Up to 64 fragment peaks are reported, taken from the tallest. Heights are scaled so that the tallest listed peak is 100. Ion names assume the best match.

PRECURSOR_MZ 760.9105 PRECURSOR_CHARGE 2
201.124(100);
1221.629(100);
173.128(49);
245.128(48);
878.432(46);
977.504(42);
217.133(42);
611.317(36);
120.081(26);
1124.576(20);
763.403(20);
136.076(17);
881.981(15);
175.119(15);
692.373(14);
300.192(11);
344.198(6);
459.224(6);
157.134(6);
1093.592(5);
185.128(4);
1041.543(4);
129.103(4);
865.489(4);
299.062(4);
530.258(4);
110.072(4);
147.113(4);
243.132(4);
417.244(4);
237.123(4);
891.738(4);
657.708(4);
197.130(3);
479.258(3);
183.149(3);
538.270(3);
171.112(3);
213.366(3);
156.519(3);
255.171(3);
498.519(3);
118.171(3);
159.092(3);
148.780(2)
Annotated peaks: {"y1 +R": 175.119, "y3 +LE": 417.244, "y5 +FQ": 692.373, "y6 +A": 763.403, "y7 +D": 878.432, "y8 +V": 977.504, "y9 +F": 1124.576, "y10 +P": 1221.629, "y10 2+": 611.317, "b2 +SL": 201.124, "b3 +V": 300.192, "a2": 173.128, "int VP": 197.130, "int PF-CO": 217.133, "int LE": 243.132, "int PF": 245.128, "int VPF": 344.198, "int PFVD": 459.224, "int PFVDA": 530.258, "imm. F": 120.081}
Sequence: SLVPFVDAFQLER
P(correct): 0.99
PTMs: none | Molecular formula: C71H109N17O20 | Precursor error: +2.0 ppm | Bonds covered: 9 of 12 | Source protein: Eukaryotic translation initiation factor 3 subunit A (EIF3A, Q14152) | Location: 457-469 | Neutral mass: 1519.806 Da | Order not shown by the fragments: S1-L2, F9-Q10, L11-E12

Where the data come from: Species: Homo sapiens. The sample: run type: fraction series; strain: Hep3B; material: cells; health: hepatocellular carcinoma; method: Q Exactive, data-dependent LC-MS/MS; fraction: fraction 15. Fragmentation was done with HCD.